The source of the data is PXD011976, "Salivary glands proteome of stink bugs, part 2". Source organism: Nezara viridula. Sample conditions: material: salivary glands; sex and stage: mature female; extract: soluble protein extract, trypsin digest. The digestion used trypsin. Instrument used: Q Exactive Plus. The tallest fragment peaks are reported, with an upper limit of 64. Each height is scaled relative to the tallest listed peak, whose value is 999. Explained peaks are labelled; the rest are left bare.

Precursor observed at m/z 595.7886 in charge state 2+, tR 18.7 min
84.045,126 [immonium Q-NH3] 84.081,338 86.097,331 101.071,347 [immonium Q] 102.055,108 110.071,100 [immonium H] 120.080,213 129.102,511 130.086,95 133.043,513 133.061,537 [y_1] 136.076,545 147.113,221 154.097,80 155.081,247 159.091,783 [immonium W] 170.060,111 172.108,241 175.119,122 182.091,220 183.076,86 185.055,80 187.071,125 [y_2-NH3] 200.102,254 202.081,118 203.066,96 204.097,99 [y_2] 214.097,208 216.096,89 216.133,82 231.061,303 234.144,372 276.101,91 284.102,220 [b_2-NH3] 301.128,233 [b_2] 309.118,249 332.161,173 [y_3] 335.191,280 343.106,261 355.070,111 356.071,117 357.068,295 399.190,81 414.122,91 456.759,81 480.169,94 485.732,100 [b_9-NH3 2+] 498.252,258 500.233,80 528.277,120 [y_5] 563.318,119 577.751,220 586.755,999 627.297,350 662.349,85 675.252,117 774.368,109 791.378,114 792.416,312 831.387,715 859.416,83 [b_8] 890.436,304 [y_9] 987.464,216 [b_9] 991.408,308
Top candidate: WNAGPHPVQAN 0.98
Modified residues: none
Chemical formula: C53H75N17O15
Theoretical neutral mass: 1189.5629 Da
Bonds covered: 5 of 10
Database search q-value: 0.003
Taxon: Nezara viridula
Observed mass: 1189.563 Da
Peptide ends: one end was not made by the enzyme
Order not shown by the fragments: W1-N2, A3-H6, P7-V8